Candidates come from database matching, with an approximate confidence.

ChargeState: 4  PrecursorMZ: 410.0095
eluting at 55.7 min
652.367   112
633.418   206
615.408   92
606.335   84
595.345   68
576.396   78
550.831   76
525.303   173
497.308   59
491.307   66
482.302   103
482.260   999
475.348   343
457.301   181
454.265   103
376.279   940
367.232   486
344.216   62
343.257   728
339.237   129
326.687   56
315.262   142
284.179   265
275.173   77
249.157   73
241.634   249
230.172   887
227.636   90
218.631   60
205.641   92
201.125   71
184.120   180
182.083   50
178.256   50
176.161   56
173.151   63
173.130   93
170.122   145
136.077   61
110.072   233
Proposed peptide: [TMT6plex]-IPPHK[TMT6plex]DDK[TMT6plex]
Chance of being right: 99%
Modifications: a TMT 6/10/11-plex tag on the N-terminus, a TMT 6/10/11-plex tag on K5 and a TMT 6/10/11-plex tag on K8
Formula: C66[13C]12H128N15[15N]3O19
Monoisotopic mass: 1635.9917 Da
Share of listed intensity explained: 40%
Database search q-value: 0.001
Protein: Spermatogenesis-associated protein 20-like TRX domain-containing protein (Dhaf_3335, B8G2K3)
Residues: 425-432
Organism: Desulfitobacterium hafniense
Precursor neutral mass: 1636.009 Da
Order not fixed by the main ion series: none
Assignments:
110.072 imm. H
230.172 tag ion
315.262 a1
343.257 b1
376.279 y1
482.302 y4^2
491.307 y2
550.831 y5^2
606.335 y3

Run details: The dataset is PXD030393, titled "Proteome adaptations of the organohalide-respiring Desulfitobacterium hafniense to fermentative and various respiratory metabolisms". The sample derives from Desulfitobacterium hafniense DCB-2. Sample conditions: strain: DCB-2; material: cells; extract: OFF-Gel peptide fraction; fraction: 09. Digestion enzyme: trypsin. For these measurements the instrument was Orbitrap Fusion Lumos and fragmentation was done by HCD.